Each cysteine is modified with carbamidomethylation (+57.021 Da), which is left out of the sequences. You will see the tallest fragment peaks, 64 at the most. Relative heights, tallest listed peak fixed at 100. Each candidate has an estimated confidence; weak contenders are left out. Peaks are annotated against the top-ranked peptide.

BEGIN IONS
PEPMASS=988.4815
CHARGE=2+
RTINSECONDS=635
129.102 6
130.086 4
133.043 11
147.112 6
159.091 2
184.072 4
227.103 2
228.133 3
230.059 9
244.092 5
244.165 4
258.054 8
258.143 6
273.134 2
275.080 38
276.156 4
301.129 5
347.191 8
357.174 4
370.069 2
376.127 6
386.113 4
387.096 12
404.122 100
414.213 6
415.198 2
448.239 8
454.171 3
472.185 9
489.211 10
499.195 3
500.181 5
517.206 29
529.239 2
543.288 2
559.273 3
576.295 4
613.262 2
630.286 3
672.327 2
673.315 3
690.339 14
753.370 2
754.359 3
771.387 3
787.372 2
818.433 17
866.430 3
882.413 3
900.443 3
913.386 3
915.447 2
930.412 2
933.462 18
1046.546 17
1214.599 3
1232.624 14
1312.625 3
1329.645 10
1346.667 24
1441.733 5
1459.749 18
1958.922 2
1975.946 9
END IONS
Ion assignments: 147.112 (y1), 276.156 (y2), 347.191 (y3), 448.239 (y4), 576.295 (y5), 690.339 (y6), 818.433 (y7), 933.462 (y8), 1046.546 (y9), 1232.624 (y10), 1346.667 (y11), 1459.749 (y12), 275.080 (b2), 404.122 (b3), 517.206 (b4), 630.286 (b5), 930.412 (b7), 129.102 (y1-H2O), 130.086 (y1-NH3), 258.143 (y2-H2O), 559.273 (y5-NH3), 672.327 (y6-H2O), 673.315 (y6-NH3), 915.447 (y8-H2O), 1329.645 (y11-NH3), 1441.733 (y12-H2O), 258.054 (b2-NH3), 386.113 (b3-H2O), 387.096 (b3-NH3), 499.195 (b4-H2O), 500.181 (b4-NH3), 613.262 (b5-NH3), 913.386 (b7-NH3), 133.043 (a1), 376.127 (a3), 489.211 (a4), 1975.946 (precursor), 228.133 (int IN), 244.092 (int NE), 273.134 (int NW-CO), 301.129 (int NW), 357.174 (int NEI), 414.213 (int INW), 415.198 (int WLD), 529.239 (int NWLD), 543.288 (int WLDK), 159.091 (immonium W)
Top hit: CNEIINWLDKNQTAEK
Confidence: 99%
Formula: C84H134N24O29S
Theoretical neutral mass: 1974.9469 Da
Intensity explained: 89%
Backbone bonds with an ion: 14 of 15
Order not shown by the fragments: C1-N2

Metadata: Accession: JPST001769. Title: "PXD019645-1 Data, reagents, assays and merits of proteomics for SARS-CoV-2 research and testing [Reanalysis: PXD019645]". Enzyme used for proteolysis: trypsin. The peptides were measured on Orbitrap Fusion Lumos.